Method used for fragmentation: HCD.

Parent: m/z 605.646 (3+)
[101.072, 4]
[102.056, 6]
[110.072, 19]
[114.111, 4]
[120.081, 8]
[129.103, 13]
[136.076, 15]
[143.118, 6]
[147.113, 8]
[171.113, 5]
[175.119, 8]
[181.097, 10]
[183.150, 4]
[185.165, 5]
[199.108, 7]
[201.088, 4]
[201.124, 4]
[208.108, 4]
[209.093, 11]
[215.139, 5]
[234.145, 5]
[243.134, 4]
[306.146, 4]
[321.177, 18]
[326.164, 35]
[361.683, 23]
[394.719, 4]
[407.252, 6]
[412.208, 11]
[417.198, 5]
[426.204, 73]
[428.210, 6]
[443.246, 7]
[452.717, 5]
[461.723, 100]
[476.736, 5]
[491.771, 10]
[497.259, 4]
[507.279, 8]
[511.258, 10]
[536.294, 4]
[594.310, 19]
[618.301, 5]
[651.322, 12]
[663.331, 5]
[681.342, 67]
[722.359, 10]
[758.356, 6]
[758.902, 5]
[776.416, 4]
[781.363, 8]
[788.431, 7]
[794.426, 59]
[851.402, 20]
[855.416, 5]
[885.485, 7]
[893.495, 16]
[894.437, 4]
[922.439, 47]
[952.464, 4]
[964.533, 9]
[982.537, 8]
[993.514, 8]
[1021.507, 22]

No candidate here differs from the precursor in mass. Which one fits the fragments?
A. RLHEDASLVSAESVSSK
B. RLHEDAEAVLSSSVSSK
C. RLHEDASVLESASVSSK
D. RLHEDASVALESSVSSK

RLHEDAEAVLSSSVSSK, listed as B. The matched b and y ions number 10 for A, 21 for B, 10 for C and 11 for D.

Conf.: confident
Peaks accounted for:
* 461.72 = b8^2
* 426.20 = b7^2
* 681.34 = y7
* 794.43 = y8
* 922.44 = b8
* 326.16 = b5^2
* 361.68 = b6^2
* 1021.51 = b9
* 851.40 = b7
* 594.31 = y6
* 110.07 = Imm-H
* 321.18 = y3
* 893.50 = y9
* 129.10 = y1-H2O
* 651.32 = b5
* 511.26 = b9^2
* 722.36 = b6
* 964.53 = y10
* 507.28 = y5
* 993.51 = a9
* 147.11 = y1
* 143.12 = internal-AV-CO
* 407.25 = b3
* 102.06 = Imm-E
* 234.15 = y2
* 171.11 = internal-AV
* 452.72 = b8-H2O^2
* 663.33 = y7-H2O
* 417.20 = b7-H2O^2
* 201.12 = internal-LS
* 201.09 = internal-AE
* 536.29 = b4
* 776.42 = y8-H2O